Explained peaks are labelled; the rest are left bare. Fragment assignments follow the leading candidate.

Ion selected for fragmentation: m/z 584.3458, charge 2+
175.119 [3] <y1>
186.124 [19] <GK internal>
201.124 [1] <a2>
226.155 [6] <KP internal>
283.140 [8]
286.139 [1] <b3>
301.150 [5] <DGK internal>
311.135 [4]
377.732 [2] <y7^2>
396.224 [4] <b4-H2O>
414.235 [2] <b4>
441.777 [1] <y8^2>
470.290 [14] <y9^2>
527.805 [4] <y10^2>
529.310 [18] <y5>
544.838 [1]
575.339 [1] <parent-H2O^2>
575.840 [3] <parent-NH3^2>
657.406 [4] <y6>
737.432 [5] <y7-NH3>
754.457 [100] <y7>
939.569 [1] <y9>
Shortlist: {"LDGKPKPVASR": "99%"}
Formula: C51H90N16O15; Precursor mass error: -0.1 ppm; Observed mass: 1166.677 Da

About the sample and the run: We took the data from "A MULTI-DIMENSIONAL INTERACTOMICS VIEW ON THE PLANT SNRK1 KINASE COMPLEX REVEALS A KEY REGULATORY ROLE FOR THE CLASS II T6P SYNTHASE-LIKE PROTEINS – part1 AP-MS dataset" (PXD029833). Organism(s): Arabidopsis thaliana. The protease used was trypsin.